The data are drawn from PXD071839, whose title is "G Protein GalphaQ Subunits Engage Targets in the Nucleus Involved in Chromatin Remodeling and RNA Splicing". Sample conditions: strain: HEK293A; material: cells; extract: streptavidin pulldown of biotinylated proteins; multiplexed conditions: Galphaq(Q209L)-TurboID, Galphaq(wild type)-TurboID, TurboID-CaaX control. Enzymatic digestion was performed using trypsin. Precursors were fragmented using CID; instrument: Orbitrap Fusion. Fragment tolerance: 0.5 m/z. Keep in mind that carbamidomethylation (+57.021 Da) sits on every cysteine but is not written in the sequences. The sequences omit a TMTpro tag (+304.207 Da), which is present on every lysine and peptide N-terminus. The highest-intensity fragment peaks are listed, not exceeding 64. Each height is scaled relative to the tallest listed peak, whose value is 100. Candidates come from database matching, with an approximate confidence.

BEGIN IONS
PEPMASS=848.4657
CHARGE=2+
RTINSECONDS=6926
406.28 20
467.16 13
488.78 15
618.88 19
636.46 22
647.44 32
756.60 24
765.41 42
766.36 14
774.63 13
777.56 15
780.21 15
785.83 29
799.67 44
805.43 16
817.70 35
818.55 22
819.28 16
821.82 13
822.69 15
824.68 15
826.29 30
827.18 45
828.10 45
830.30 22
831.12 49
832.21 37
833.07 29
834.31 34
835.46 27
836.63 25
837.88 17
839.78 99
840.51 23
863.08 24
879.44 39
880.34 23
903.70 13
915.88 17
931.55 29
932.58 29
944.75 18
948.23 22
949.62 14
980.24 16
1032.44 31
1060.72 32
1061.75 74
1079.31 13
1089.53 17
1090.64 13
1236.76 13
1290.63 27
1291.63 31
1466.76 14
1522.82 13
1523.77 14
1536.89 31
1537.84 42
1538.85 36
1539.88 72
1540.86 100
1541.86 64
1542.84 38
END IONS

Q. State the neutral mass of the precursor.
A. Applying (m/z − 1.00728) × 2 yields 1694.917 Da.

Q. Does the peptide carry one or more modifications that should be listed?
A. None.

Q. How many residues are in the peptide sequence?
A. 12 residues long.

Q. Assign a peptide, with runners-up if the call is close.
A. TTEENPIFVVSR
Confidence: 99%

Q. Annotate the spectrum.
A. {"b1": 406.28, "b3": 636.46, "b4": 765.41, "b4 iso1": 766.36, "y7": 817.70, "y7 iso1": 818.55, "p-H2O++": 839.78, "b5": 879.44, "b5 iso1": 880.34, "y8": 931.55, "y9": 1060.72, "b7": 1089.53, "b7 iso1": 1090.64, "b8": 1236.76, "y11": 1290.63}

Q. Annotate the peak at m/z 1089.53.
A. The peak at m/z 1089.53 is assigned to b7, which represents the first 7 residues (TTEENPI), charge 1+.